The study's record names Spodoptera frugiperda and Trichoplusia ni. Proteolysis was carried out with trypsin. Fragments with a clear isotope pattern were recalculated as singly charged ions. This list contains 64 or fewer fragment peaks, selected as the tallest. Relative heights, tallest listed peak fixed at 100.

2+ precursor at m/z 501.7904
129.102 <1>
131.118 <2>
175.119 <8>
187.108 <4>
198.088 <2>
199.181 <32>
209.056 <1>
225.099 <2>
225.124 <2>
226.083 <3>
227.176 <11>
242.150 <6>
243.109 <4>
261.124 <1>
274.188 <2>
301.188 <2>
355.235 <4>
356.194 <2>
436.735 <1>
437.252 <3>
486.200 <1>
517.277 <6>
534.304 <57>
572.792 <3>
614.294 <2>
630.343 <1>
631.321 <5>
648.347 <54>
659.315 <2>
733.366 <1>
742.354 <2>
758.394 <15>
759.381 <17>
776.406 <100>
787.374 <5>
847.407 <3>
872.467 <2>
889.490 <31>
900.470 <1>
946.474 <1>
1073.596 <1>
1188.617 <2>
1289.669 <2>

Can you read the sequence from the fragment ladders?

The 2+ precursor ion, m/z 501.7904, has neutral mass 1001.566 Da.

The y-ion series, read from the C-terminus, with a start of 19.018 (water plus a proton):
y1 175.119: +156.101 = R
y2 274.188: +99.069 = V
y3 437.252: +163.064 = Y
y4 534.304: +97.052 = P
y5 648.347: +114.043 = N
y6 776.406: +128.059 = Q
y7 889.490: +113.084 = L/I
MH+ exceeds the last y ion by 113.08, corresponding to L/I

Reading from the N-terminal end, the b series starts at a proton (1.007):
b2 227.176: +226.169 = a mass that would fit L/I + L/I
b3 355.235: +128.059 = Q

The spectrum is assigned to ILQNPYVR, calculated mass 1001.566 Da. Telling L from I takes more than these masses.

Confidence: 0.99
Ions assigned: y1 175.119 | y2 274.188 | y3 437.252 | y4 534.304 | y5 648.347 | y6 776.406 | y7 889.490 | b2 227.176 | b3 355.235 | y4-NH3 517.277 | y5-NH3 631.321 | y6-NH3 759.381 | y7-NH3 872.467 | y7-NH3^2+ 436.735 | a2 199.181 | internal LQ 242.150 | internal QN 243.109 | internal PY 261.124 | internal LQN 356.194